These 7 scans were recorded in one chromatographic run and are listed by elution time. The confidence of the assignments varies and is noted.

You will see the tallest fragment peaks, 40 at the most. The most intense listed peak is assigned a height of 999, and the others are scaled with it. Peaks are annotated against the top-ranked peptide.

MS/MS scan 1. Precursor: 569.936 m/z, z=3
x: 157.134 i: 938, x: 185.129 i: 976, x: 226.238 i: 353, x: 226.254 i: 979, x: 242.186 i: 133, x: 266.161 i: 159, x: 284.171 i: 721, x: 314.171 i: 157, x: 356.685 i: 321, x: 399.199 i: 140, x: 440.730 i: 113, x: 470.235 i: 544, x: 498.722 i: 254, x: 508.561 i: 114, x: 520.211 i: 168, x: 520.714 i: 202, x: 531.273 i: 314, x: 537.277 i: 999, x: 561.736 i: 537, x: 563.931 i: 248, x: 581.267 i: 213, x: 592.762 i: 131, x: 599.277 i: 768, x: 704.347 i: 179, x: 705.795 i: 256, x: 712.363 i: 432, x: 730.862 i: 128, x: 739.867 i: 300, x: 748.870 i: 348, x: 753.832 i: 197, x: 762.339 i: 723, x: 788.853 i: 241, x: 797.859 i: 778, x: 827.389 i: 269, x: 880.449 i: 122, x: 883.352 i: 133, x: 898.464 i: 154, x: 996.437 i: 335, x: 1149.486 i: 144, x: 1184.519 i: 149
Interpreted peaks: 284.171 = y2; 399.199 = y3; 470.235 = y4; 599.277 = y5; 712.363 = y6; 356.685 = y6++; 827.389 = y7; 705.795 = y12++; 762.339 = y13++; 508.561 = y13+++; 797.859 = y14++; 185.129 = b2; 996.437 = b9; 498.722 = b9++; 266.161 = y2-H2O; 581.267 = y5-H2O; 1184.519 = y11-H3PO4; 592.762 = y11-H3PO4++; 753.832 = y13-NH3++; 748.870 = y14-H3PO4++; 788.853 = y14-H2O++; 898.464 = b9-H3PO4; 157.134 = a2; 537.277 = p-H3PO4+++; 563.931 = p-H2O+++; 242.186 = int IK; 314.171 = int LEA
First choice: IAIKSS(ph)NSDLEADHK
Assignment confidence: uncertain
Also possible: IAIKS(ph)SNSDLEADHK, outside chance; IAIKSSNS(ph)DLEADHK, outside chance
Precursor neutral mass: 1706.786 Da

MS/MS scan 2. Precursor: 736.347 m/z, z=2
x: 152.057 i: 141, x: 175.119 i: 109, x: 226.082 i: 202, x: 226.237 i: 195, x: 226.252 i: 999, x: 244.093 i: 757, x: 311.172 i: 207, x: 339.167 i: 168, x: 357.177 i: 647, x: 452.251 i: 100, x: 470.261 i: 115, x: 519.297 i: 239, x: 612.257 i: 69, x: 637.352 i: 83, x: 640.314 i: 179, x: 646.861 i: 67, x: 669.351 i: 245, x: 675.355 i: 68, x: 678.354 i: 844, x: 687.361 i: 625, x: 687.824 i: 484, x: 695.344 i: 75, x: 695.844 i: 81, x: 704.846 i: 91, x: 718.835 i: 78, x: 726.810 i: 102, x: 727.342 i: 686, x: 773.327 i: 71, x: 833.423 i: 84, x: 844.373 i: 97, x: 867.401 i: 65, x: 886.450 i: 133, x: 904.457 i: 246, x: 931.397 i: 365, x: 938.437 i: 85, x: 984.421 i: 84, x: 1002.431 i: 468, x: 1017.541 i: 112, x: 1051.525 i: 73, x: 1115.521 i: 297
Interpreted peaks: 519.297 = y4; 773.327 = y6; 931.397 = y8; 1002.431 = y9; 1115.521 = y10; 244.093 = b2; 357.177 = b3; 470.261 = b4; 675.355 = y6-H3PO4; 833.423 = y8-H3PO4; 867.401 = y8-CH4SO; 904.457 = y9-H3PO4; 938.437 = y9-CH4SO; 984.421 = y9-H2O; 1017.541 = y10-H3PO4; 1051.525 = y10-CH4SO; 226.082 = b2-H2O; 339.167 = b3-H2O; 452.251 = b4-H2O; 687.361 = p-H3PO4++; 727.342 = p-H2O++
First choice: ENIIASASS(ph)PM(ox)KK
Assignment confidence: favoured
Also possible: ENIIASAS(ph)SPM(ox)KK, outside chance
Precursor neutral mass: 1470.679 Da

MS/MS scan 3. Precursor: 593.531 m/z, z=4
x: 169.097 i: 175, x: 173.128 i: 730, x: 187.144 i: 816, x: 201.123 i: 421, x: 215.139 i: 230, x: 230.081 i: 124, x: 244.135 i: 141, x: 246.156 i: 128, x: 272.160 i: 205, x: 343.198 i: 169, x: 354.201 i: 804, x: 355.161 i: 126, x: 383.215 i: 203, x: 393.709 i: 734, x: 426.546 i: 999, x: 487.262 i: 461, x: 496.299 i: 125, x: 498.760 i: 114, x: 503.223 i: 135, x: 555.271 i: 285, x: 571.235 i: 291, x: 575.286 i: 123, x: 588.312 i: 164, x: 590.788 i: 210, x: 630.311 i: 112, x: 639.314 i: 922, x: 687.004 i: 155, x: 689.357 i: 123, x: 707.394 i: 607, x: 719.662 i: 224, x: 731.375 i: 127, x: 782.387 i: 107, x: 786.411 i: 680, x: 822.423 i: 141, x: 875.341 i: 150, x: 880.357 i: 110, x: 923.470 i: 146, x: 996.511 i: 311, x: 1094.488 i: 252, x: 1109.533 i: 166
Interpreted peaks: 246.156 = y2; 383.215 = y3; 496.299 = y4; 707.394 = y6; 354.201 = y6++; 822.423 = y7; 923.470 = y8; 1109.533 = y10; 555.271 = y10++; 590.788 = y11++; 639.314 = y12++; 426.546 = y12+++; 630.311 = y18+++; 719.662 = y20+++; 215.139 = b2; 1094.488 = b10; 503.223 = b9-H2O++; 996.511 = b10-H3PO4; 498.760 = b10-H3PO4++; 187.144 = a2; 169.097 = int AP; 355.161 = int PAGE; 571.235 = int PAGETD
First choice: TLS(ph)TARDPTAPAGETDPNLHAR
Assignment confidence: uncertain
Also possible: TLST(ph)ARDPTAPAGETDPNLHAR, outside chance; TLSTARDPT(ph)APAGETDPNLHAR, outside chance
Precursor neutral mass: 2370.095 Da

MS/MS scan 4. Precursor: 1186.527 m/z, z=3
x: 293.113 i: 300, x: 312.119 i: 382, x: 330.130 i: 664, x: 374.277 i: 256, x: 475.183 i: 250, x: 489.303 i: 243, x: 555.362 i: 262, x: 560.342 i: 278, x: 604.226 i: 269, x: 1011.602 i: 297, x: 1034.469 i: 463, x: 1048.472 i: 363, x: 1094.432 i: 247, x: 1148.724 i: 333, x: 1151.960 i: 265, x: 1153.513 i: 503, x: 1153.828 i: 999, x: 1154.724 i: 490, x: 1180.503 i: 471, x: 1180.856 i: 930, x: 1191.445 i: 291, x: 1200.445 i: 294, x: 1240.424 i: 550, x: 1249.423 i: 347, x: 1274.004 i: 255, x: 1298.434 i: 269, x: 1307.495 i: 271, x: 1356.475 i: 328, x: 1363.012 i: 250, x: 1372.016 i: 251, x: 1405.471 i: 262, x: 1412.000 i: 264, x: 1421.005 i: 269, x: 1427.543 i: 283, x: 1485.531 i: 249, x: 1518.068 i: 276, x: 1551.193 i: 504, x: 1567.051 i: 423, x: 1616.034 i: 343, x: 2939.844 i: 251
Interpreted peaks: 555.362 = y5; 1011.602 = y10; 1094.432 = b19++; 1151.960 = b20++; 1274.004 = b22++; 312.119 = b3-NH3; 1180.503 = p-H2O+++; 1180.856 = p-NH3+++; 330.130 = int EEA
First choice: (ac)-ATNEPEHEHRDEEEAGANEDEDTGAQVAPIVR
Assignment confidence: uncertain
Precursor neutral mass: 3556.559 Da

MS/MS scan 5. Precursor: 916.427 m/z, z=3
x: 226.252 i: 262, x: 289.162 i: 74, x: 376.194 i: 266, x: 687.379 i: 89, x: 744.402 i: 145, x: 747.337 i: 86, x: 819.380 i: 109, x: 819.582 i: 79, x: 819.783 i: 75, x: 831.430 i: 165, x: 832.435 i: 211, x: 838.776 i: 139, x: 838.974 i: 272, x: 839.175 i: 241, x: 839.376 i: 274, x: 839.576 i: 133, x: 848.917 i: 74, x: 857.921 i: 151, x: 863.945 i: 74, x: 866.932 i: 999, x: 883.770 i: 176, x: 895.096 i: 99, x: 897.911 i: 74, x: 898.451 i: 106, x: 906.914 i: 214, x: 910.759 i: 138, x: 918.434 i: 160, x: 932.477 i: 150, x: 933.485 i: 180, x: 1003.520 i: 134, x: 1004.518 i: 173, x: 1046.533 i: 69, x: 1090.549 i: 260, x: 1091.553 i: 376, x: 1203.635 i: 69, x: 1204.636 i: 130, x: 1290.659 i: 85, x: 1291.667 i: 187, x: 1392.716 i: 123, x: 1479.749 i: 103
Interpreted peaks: 918.434 = y8; 1046.533 = y9; 863.945 = y15++; 898.451 = y16-H3PO4++; 906.914 = b16-NH3++; 883.770 = p-H3PO4+++; 895.096 = p-CH4SO+++; 910.759 = p-NH3+++
First choice: LTNTESHAS(ph)PEQNLVKPDANLM(ox)NK
Assignment confidence: uncertain
Precursor neutral mass: 2746.259 Da

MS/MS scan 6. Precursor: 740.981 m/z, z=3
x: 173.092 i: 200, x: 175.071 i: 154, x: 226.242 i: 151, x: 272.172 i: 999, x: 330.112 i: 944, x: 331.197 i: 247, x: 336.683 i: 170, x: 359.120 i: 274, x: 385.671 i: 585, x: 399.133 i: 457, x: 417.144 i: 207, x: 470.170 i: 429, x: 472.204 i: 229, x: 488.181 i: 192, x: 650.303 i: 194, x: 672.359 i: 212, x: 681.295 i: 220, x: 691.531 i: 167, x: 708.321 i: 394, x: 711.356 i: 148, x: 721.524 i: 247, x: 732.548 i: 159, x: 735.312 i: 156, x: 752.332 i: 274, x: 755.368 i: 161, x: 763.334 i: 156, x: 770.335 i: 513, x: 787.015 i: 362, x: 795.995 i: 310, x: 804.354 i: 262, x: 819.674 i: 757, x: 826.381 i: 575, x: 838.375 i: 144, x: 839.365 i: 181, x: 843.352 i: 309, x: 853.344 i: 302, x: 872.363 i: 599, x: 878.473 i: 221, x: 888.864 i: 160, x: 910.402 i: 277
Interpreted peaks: 331.197 = y3; 878.473 = y8; 711.356 = y14++; 826.381 = y16++; 175.071 = b2; 359.120 = b4-H3PO4; 472.204 = b5-H3PO4; 708.321 = p-H3PO4+++; 735.312 = p-NH3+++
First choice: SSDS(ph)IDDSEAAANPHVDVPSK
Assignment confidence: uncertain
Also possible: S(ph)SDSIDDSEAAANPHVDVPSK, outside chance; SS(ph)DSIDDSEAAANPHVDVPSK, outside chance
Precursor neutral mass: 2219.921 Da

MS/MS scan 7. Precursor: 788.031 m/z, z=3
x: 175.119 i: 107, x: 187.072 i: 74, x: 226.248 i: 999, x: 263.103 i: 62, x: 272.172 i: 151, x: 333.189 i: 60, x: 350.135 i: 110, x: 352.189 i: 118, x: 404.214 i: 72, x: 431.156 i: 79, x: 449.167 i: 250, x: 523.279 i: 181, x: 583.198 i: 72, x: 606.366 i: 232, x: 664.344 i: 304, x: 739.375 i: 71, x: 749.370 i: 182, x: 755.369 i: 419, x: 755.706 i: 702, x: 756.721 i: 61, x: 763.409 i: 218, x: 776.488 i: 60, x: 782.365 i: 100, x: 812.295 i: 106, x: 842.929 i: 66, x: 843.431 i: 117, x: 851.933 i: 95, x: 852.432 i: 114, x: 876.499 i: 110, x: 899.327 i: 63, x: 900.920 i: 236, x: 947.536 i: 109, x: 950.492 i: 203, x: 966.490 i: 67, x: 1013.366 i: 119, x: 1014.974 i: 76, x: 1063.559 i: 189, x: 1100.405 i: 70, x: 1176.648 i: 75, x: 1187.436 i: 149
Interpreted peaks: 175.119 = y1; 950.492 = y8; 900.920 = y15++; 1014.974 = y17++; 187.072 = b2; 449.167 = b4; 851.933 = y15-H3PO4++; 431.156 = b4-H2O; 755.369 = p-H3PO4+++; 350.135 = int SFD; 755.706 = p-H3PO4+++ M+1; 852.432 = y15-H3PO4++ M+1
First choice: (ac)-GSFDLPHSSS(ph)FKGESEIFLR
Assignment confidence: outside chance
Also possible: (ac)-GSFDLPHS(ph)SSFKGESEIFLR, outside chance; (ac)-GSFDLPHSS(ph)SFKGESEIFLR, outside chance
Precursor neutral mass: 2361.071 Da

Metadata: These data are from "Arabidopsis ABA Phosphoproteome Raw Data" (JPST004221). The sample was obtained from Arabidopsis thaliana. Phosphopeptides enriched by HAMMOC (hydroxy acid-modified metal oxide chromatography); label-free quantification by data-dependent acquisition on a Q Exactive. Sample details: strain: Col-0; genotype: wild type; material: root; treatment: abscisic acid (ABA); dose: 50 µM; time: 0 min; extract: phosphopeptide enrichment (HAMMOC). Proteolytic enzyme: trypsin. Measured on Q Exactive (HCD).